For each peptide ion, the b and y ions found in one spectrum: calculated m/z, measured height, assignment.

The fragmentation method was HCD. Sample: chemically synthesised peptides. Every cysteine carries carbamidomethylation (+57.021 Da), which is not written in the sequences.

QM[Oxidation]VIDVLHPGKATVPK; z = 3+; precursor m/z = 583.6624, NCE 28
{810.961, 5} y15++
{797.488, 46} y8
{753.411, 4} b14++
{737.443, 49} y14++
{687.909, 66} y13++
{631.367, 100} y12++
{573.853, 32} y11++
{524.319, 9} y10++
{488.254, 4} b4
{476.750, 6} b8++
{467.777, 15} y9++
{399.248, 28} y8++
{343.234, 2} y3
{276.101, 11} b2
{244.166, 76} y2
{147.113, 28} y1

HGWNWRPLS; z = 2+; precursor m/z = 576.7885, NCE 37
{1015.511, 68} y8
{958.489, 25} y7
{837.390, 2} b6
{772.410, 17} y6
{681.289, 2} b5
{658.367, 7} y5
{524.267, 4} b8++
{495.210, 4} b4
{472.288, 5} y4
{467.725, 1} b7++
{419.199, 2} b6++
{381.167, 5} b3
{316.187, 7} y3
{219.134, 1} y2
{195.088, 41} b2
{110.071, 100} imm(H)

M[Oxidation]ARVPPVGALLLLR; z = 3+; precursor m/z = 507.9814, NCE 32
{1048.688, 1} y10
{1008.566, 4} b10
{951.635, 9} y9
{895.482, 30} b9
{854.582, 15} y8
{824.445, 25} b8
{767.423, 11} b7
{755.514, 100} y7
{698.492, 11} y6
{687.951, 1} y13++
{652.432, 1} y12++
{627.455, 33} y5
{571.302, 4} b5
{561.329, 1} b11++
{524.847, 6} y10++
{514.371, 67} y4
{504.787, 1} b10++
{476.321, 1} y9++
{474.249, 74} b4
{448.245, 13} b9++
{412.726, 25} b8++
{401.287, 41} y3
{384.215, 4} b7++
{375.181, 4} b3
{334.681, 37} b6++
{314.231, 2} y5++
{288.203, 12} y2
{286.155, 90} b5++
{257.689, 1} y4++
{237.628, 8} b4++
{175.119, 13} y1